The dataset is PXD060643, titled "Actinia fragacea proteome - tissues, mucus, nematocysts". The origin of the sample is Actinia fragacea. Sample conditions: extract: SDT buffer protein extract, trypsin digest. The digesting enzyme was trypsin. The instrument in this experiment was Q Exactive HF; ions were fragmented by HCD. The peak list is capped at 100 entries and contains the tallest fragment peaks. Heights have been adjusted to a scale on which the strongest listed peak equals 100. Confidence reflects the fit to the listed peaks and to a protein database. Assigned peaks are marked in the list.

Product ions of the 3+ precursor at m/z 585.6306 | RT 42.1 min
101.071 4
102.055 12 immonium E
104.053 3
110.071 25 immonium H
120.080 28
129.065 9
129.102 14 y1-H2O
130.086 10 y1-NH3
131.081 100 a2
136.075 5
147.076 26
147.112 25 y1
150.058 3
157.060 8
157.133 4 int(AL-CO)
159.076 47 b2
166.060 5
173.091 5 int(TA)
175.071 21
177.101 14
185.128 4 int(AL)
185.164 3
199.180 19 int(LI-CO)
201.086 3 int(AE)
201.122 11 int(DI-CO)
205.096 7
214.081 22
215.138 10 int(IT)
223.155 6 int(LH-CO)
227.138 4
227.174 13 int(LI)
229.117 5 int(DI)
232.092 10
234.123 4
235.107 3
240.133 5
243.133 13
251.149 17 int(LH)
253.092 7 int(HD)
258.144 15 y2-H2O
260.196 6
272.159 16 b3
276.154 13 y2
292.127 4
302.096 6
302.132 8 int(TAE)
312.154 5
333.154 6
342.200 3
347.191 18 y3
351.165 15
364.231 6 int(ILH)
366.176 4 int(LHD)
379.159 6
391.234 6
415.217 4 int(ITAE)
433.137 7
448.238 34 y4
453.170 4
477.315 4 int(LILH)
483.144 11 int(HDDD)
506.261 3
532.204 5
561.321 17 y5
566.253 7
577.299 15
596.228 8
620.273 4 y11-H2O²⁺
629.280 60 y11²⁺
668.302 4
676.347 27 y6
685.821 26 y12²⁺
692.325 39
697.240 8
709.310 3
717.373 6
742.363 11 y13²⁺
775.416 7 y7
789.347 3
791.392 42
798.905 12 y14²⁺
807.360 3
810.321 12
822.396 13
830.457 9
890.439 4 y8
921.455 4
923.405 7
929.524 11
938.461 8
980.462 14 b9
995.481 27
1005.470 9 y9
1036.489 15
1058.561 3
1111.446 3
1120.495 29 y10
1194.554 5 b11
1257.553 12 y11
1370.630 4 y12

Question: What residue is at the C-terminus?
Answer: Lysine (K).

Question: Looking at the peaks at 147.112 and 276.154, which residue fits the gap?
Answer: The two peaks differ by 129.042; this matches glutamate (E), residue mass 129.043.

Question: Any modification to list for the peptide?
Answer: No, there is none to report.

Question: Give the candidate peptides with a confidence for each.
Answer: SALILHDDDVDITAEK, probability 0.99

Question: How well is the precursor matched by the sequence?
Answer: Taking 585.6317 as the calculated m/z, the error equals -2.0 ppm.

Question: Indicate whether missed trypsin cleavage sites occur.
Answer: No.

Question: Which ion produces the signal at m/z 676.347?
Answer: m/z 676.347 corresponds to y6, i.e. the last 6 residues (DITAEK), charge 1+.

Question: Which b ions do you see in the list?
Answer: b2, b3, b9 and b11.